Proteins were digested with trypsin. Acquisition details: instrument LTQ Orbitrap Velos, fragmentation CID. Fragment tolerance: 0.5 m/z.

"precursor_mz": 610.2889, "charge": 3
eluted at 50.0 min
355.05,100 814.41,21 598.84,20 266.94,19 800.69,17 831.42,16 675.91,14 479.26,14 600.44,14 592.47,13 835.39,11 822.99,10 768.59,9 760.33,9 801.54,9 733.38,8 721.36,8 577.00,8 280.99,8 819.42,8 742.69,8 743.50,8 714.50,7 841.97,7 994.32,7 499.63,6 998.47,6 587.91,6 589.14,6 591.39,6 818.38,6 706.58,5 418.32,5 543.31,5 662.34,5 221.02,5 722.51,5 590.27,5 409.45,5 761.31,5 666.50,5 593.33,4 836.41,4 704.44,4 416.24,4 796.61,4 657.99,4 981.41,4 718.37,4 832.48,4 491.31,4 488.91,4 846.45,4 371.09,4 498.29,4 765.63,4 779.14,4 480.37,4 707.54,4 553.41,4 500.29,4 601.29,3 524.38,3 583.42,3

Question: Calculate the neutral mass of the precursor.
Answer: It comes to 1827.845 Da, via (m/z − 1.00728) × 3.

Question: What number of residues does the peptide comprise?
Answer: The peptide has 17 residues.

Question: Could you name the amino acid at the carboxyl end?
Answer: K = lysine.

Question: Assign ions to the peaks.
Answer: {"y_5+": 479.26, "y_7+": 721.36, "y_8+": 835.39, "y_8++": 418.32, "y_9+": 998.47, "y_15++": 822.99, "b_5+": 498.29, "b_7+": 760.33, "b_8+": 831.42, "b_8++": 416.24, "b_12++": 675.91, "b_15++": 768.59, "y_7+ isotope": 722.51, "b_7+ isotope": 761.31, "b_8+ isotope": 832.48, "y_8+ isotope": 836.41}

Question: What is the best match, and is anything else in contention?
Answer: LAAEIM[+15.9949]DAYNNQGGAFK (very strong, 99%)